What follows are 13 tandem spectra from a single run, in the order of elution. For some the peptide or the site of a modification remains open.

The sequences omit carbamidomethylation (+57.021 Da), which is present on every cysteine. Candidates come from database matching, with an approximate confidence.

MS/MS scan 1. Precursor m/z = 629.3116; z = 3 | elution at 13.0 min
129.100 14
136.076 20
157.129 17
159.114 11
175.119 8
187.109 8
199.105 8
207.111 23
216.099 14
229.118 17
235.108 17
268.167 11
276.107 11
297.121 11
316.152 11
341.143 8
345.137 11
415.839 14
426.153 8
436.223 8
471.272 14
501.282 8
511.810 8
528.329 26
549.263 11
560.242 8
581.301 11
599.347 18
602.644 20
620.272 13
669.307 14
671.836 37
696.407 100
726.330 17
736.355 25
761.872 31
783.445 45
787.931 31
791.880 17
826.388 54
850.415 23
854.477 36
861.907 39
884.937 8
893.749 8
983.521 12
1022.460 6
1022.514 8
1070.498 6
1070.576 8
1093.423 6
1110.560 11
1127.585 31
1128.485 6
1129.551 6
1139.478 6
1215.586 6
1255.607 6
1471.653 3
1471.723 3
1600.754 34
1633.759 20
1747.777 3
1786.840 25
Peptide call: VSVEESQGSEASPAGARPK (99%)
Matched peaks:
- a2, 159.11
- b2, 187.11
- internal SQ, 216.10
- internal VE, 229.12
- b3-H2O, 268.17
- internal SVE, 316.15
- y5, 528.33
- y14++, 671.84
- y7, 696.41
- y15++, 736.36
- y8, 783.45
- y16-H2O++, 791.88
- y17++, 850.42
- y9, 854.48
- b18-NH3++, 861.91
- y18-H2O++, 884.94
- y10, 983.52
- y11, 1070.58
- y12-NH3, 1110.56
- y12, 1127.59
- y15, 1471.72
- y16, 1600.75
- y18, 1786.84

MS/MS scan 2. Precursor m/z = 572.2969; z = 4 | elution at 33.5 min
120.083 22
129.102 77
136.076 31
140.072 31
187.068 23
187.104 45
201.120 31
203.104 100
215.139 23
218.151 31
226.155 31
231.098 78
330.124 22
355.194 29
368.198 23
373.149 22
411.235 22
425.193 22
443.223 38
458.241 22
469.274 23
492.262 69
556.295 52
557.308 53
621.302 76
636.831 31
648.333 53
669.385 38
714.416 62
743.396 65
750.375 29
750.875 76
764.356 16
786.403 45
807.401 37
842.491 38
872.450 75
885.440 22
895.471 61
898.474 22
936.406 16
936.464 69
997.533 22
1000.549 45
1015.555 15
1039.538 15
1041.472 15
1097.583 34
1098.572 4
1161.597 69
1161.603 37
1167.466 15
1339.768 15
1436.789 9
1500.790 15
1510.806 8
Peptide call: TELGGEKAPLEPKESVEGM(ox)LR (90%)
Matched peaks:
- a2, 203.10
- b2, 231.10
- y4, 492.26
- p-CH4SO++++, 556.30
- y5-CH4SO, 557.31
- y5, 621.30
- y18+++, 648.33
- y13++, 750.88
- b8, 786.40
- y7, 807.40
- y8-CH4SO, 872.45
- y8, 936.46
- y9-CH4SO, 1000.55
- y10, 1161.60
- y13, 1500.79

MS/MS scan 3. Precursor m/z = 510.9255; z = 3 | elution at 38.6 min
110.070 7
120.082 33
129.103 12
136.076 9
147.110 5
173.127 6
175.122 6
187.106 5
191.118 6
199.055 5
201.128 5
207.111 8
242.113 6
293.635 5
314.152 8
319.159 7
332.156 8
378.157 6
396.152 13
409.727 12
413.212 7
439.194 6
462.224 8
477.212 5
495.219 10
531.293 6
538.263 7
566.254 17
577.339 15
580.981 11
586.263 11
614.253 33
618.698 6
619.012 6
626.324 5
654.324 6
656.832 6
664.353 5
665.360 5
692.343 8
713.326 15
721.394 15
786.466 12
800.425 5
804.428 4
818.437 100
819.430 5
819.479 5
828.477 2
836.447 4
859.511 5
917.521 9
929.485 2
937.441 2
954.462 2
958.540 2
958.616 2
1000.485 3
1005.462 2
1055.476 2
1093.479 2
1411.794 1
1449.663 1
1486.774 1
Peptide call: FAEEHVPGSPFSVK (99%)
Matched peaks:
- H immonium, 110.07
- F immonium, 120.08
- y1-H2O, 129.10
- y1, 147.11
- internal SV, 187.11
- a2, 191.12
- internal PGS, 242.11
- internal EEH, 396.15
- y8++, 409.73
- internal EEHV, 495.22
- y5, 577.34
- a5, 586.26
- b5, 614.25
- y12++, 656.83
- y13++, 692.34
- b6, 713.33
- y7, 721.39
- y8-H2O, 800.43
- y8, 818.44
- y9, 917.52

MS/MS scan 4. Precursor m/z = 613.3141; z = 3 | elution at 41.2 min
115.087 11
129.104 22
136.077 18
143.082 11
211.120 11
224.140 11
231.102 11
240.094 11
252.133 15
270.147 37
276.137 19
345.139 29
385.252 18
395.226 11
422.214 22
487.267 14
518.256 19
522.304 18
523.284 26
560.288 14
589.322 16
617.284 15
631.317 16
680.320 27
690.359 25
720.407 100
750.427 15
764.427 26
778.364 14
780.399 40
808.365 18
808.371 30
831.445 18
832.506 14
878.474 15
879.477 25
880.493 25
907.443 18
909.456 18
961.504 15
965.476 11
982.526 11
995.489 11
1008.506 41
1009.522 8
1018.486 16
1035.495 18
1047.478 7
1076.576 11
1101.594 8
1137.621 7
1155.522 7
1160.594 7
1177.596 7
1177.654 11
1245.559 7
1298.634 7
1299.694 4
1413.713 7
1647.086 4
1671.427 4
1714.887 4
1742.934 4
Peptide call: AASDIAMTDLQPTHPIR selected as M+1 (90%)
Matched peaks:
- a2, 115.09
- b2, 143.08
- b4, 345.14
- y3, 385.25
- y10++, 589.32
- y12++, 690.36
- y6, 720.41
- y7-NH3, 831.45
- y9, 1076.58
- y10-NH3, 1160.59
- y10, 1177.65

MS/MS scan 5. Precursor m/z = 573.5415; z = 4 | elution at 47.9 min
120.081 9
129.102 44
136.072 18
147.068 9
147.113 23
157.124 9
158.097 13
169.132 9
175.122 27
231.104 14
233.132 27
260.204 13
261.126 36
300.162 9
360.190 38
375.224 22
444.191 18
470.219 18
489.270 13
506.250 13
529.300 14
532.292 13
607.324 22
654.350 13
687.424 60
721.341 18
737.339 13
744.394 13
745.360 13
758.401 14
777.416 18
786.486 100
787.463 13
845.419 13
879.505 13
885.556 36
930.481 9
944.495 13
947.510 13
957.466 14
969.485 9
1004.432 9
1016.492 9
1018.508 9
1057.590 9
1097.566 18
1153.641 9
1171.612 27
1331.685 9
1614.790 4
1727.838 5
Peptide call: KCTVLRDALNVDGQNTMDIK (90%)
Matched peaks:
- y1-H2O, 129.10
- y1, 147.11
- y3, 375.22
- b9++, 529.30
- y6, 721.34
- y15++, 845.42
- b8, 944.50
- y9-NH3, 1004.43
- b18++, 1016.49
- b9, 1057.59
- b10, 1171.61

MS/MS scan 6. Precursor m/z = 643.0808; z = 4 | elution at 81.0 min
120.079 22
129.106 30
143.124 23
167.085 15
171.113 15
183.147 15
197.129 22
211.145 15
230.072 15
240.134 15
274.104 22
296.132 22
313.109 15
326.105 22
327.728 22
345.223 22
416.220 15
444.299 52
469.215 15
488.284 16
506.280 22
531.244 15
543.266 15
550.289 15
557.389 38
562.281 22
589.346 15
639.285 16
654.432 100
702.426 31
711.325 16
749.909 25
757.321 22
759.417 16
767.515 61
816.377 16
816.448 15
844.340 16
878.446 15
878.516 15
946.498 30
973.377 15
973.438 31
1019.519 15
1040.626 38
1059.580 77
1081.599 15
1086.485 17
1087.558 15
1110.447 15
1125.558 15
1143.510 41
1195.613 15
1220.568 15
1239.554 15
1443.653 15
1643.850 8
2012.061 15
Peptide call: NSFGHDVSELGLEGSSGELPLVGIR (90%)
Matched peaks:
- F immonium, 120.08
- internal EGS, 274.10
- y3, 345.22
- y4, 444.30
- y6, 654.43
- b7, 757.32
- y7, 767.52
- y10, 1040.63
- b10, 1086.49
- b11, 1143.51
- b12-NH3, 1239.55

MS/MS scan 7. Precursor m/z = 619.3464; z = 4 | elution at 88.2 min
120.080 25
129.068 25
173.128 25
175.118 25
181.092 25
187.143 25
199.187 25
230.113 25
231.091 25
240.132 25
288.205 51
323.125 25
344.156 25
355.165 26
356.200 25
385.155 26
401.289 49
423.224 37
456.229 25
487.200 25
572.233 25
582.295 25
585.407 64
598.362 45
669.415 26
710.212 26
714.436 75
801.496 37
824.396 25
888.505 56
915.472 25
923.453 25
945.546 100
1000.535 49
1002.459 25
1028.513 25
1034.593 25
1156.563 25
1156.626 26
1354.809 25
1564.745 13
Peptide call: LIRDQATETQLLFGSSEALLLR (90%)
Matched peaks:
- F immonium, 120.08
- y1, 175.12
- y2, 288.21
- y3, 401.29
- y5, 585.41
- y7, 801.50
- y8, 888.51
- y9, 945.55

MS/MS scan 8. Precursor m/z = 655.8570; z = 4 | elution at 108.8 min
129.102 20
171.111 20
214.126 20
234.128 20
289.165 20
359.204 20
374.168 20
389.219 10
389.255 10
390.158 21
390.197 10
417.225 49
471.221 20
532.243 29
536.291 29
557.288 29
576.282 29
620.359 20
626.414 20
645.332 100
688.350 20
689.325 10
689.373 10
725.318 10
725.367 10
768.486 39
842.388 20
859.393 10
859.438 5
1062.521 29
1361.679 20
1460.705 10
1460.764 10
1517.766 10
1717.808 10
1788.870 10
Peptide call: VAFVAFGPYEGKLVAIVDVIDQNR (90%)
Matched peaks:
- b2, 171.11
- y2, 289.17
- internal AFVA, 389.22
- y3, 417.23
- internal IDQN, 471.22
- y4, 532.24
- y9++, 536.29
- y5, 645.33
- y7-NH3, 842.39
- y7, 859.44

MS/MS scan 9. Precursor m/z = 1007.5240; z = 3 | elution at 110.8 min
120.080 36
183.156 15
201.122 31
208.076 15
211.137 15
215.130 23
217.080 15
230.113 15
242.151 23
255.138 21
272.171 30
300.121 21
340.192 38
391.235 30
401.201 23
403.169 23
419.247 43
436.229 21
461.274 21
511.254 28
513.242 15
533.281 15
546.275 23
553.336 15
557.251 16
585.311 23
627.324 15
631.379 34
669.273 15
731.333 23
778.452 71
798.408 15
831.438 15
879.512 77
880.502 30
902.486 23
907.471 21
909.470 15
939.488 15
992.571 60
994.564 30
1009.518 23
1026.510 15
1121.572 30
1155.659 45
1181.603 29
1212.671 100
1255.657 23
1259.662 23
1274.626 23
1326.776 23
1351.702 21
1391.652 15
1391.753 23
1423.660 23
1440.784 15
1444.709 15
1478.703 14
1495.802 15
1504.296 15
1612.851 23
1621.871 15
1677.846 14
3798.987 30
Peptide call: EPPLELKDTDATVGDNIGYITFVLFPR (60%)
Matched peaks:
- F immonium, 120.08
- y2, 272.17
- y3, 419.25
- internal ITFV, 461.27
- y6, 778.45
- y7, 879.51
- y9, 1155.66
- y10, 1212.67

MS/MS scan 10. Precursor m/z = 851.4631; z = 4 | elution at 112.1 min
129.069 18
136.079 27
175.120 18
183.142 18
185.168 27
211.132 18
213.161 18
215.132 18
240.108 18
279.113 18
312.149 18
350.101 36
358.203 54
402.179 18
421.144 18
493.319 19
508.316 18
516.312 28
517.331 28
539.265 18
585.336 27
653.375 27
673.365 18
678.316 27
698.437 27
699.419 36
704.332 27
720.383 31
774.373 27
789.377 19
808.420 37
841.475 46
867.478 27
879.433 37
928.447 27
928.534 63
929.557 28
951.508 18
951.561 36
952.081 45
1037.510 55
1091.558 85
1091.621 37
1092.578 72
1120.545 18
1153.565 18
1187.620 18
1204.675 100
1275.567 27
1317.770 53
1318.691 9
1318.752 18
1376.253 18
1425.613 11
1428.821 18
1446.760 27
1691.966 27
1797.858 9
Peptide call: DPVNKVTIASM(ox)DTIPLFVQLLYSPLDNVKR (90%)
Matched peaks:
- Y immonium, 136.08
- y1, 175.12
- internal ASM(ox)D, 421.14
- b6, 653.38
- y7, 841.48
- b8, 867.48
- y8, 928.53
- y16++, 951.56
- b20-NH3++, 1091.56
- y10-NH3, 1187.62
- y10, 1204.68
- y11, 1317.77
- y12-NH3, 1428.82
- y14, 1691.97

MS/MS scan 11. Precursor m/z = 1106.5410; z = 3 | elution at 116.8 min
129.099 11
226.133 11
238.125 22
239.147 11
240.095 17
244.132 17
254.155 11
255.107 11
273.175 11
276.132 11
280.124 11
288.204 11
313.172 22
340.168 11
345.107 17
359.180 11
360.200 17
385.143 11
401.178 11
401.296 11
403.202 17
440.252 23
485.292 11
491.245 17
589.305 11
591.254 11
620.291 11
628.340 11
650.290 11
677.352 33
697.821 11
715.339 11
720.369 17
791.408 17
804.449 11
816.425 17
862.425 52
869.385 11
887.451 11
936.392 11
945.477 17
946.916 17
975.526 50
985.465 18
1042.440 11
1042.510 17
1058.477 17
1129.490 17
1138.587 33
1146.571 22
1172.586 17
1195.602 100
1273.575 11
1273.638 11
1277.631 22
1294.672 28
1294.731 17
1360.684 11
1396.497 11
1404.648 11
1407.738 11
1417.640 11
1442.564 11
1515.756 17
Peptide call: GLDDNQDGKVSFQEYLTLVGYLANSVSEQK (90%)
Matched peaks:
- internal DDN, 345.11
- y4, 491.25
- y11-H2O++, 589.31
- y6, 677.35
- y7, 791.41
- y8, 862.43
- y9, 975.53
- b11, 1129.49
- y10, 1138.59
- y11, 1195.60
- y12-NH3, 1277.63
- y12, 1294.67
- b13, 1404.65
- y13, 1407.74

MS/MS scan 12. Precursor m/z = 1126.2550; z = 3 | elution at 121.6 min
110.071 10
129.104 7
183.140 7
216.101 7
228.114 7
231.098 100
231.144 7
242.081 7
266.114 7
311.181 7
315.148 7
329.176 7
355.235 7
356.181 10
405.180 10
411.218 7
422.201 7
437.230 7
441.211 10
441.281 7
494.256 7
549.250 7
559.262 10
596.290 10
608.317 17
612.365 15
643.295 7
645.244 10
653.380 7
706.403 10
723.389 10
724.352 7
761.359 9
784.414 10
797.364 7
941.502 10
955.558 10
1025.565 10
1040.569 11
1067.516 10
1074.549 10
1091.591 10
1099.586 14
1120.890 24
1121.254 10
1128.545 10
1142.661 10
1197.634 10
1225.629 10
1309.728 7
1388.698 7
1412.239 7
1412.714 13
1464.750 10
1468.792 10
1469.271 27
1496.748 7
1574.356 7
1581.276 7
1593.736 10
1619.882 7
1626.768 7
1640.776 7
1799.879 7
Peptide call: AALKGELEEVVLGLLM(ox)TPAQYDSFLLHGAM(ox)K (60%)
Matched peaks:
- H immonium, 110.07
- y1-H2O, 129.10
- y4-NH3, 405.18
- y4, 422.20
- b5, 441.28
- y5, 559.26
- b9, 941.50
- b10, 1040.57
- b13, 1309.73
- b27-H2O++, 1469.27
- y13, 1496.75

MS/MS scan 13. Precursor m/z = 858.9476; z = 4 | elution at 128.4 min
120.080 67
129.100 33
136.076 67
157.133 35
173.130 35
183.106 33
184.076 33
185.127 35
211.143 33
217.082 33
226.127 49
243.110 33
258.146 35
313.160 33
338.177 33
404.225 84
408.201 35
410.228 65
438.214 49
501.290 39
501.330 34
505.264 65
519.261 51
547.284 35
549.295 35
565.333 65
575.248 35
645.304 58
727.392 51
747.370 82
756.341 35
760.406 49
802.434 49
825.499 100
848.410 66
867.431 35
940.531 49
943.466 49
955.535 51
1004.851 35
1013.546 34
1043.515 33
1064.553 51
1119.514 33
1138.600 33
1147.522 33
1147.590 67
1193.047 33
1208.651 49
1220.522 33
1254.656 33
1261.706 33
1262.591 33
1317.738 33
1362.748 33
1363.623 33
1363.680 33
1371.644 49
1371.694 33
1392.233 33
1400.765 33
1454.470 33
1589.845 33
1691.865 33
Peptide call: IASGAAQQPNAAQYFVLLIITDGEITDLDQTR (90%)
Matched peaks:
- F immonium, 120.08
- Y immonium, 136.08
- a2, 157.13
- b2, 185.13
- y3, 404.23
- y4, 519.26
- y6, 747.37
- y7, 848.41
- y8-H2O, 943.47
- y11, 1262.59
- y12, 1363.62
- b14, 1371.64

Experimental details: The sample was sourced from Cyprinus carpio. Recorded for this sample: material: skin mucus; treatment: Ichthyophthirius multifiliis exposure by cohabitation; time: 9 days post-exposure; group: exposed 9 days. The protein sample was treated with trypsin for digestion. MS instrument: TripleTOF 5600.